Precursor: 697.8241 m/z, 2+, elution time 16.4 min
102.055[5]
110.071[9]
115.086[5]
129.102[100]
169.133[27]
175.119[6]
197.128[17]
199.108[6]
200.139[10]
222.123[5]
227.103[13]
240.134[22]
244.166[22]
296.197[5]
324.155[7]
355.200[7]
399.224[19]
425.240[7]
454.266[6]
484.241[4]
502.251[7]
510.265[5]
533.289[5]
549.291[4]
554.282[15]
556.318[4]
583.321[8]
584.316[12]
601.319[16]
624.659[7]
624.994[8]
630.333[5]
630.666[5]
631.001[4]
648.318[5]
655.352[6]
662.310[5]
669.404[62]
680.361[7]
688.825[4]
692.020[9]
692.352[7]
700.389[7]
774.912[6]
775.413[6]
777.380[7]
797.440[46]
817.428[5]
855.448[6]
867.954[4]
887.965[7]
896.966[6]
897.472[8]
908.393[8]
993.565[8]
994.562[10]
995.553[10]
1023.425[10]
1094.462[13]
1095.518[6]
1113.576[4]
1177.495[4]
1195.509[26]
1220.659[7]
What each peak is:
| m/z | ion |
|---|---|
| 175.12 | y1 +R |
| 533.29 | y4 +VMQ |
| 648.32 | y5 +D |
| 908.39 | y7 +ME |
| 1023.43 | y8 +D |
| 1094.46 | y9 +A |
| 1195.51 | y10 +T |
| 662.31 | y11^2+ +K |
| 200.14 | b2 +AK |
| 1177.50 | y10-H2O |
| 355.20 | b4-NH3 |
| 688.83 | prec-H2O^2+ |
| 102.06 | imm E |
Candidate: AKTADMEDVMQR, probability 90%
Chemical formula: C55H95N17O21S2 | Calculated mass: 1393.6330 Da | Precursor mass error: +0.5 ppm | Cleavages seen: 8 of 11 | Protein match: Phosphoenolpyruvate-protein phosphotransferase (Amuc_1756, B2UML8) | Location: 136-147 | Species: Akkermansia muciniphila
Probably co-isolated: EKGGGVKAQQEPVKEPEPVPVVEEPK [z=4] - y2 244.17, y4 502.25, y5 601.32, y6 700.39, y7 797.44, y9 993.57

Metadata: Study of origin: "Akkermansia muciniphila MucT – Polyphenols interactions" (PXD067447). Species sampled: Akkermansia muciniphila ATCC BAA-835. Conditions of this sample: strain: MucT (ATCC BAA-835); material: cells; medium: basal medium; treatment: vehicle control; time: 21 h. Protein cleavage by trypsin. Instrument: Orbitrap Exploris 480; fragmentation: HCD.